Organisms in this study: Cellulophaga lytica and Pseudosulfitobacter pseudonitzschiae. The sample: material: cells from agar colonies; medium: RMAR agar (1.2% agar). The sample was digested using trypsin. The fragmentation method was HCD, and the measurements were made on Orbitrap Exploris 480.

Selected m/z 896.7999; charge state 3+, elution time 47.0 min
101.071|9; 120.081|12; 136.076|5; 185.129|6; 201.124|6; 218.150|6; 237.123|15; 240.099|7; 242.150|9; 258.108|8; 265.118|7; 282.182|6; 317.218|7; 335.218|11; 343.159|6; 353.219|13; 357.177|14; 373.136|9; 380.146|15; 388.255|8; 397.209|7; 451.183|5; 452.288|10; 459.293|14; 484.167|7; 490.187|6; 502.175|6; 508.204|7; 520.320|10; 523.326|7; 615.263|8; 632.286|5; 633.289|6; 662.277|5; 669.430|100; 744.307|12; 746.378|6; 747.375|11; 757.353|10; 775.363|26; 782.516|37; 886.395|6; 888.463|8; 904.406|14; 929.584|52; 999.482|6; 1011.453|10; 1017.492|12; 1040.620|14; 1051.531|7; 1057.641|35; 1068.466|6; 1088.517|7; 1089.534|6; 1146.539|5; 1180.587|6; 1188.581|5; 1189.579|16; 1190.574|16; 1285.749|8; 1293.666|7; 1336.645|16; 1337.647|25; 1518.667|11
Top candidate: TYDAGPGIEIEQEDIQFLPIAAVAK
Probability correct: 99%
Could also be: none found
Modified residues: none; Precursor mass error: +3.1 ppm; Explained intensity: 69%; Bonds covered: 19 of 24; Protein match: Secreted protein (Celly_0197, F0RGK7); Residues: 74-98; Observed mass: 2687.378 Da; Residues whose order the peaks leave open: T1-Y2, P6-G7, Q12-E13, P19-I20, A24-K25
Assignments:
y7 669.430
y9 929.584
y8 782.516
y10 1057.641
b8 775.363
b3 380.146
a2 237.123
y5 459.293
b9 904.406
y10-NH3 1040.620
int. PIAA 353.219
b10 1017.492
F immonium 120.081
y7 2+ 335.218
b14 1518.667
b8-H2O 757.353
int. PIAAV 452.288
int. QED 373.136
Q immonium 101.071
y4 388.255
y12 1285.749
int. EQ 258.108
int. PGIE 397.209
y3 317.218
b2 265.118
int. EQ-H2O 240.099
b5 508.204
int. PIAAVA 523.326
y2 218.150
b9-H2O 886.395
int. EQED 502.175
int. PIA 282.182
b10-H2O 999.482
y2-NH3 201.124
b7 662.277
b11 1146.539
b4 451.183
Y immonium 136.076
Looks chimeric with: IAGDVFTNDIIYYMR [z=2] - b2 185.129, b3 242.150, b4 357.177, y4 632.286, y9 1188.581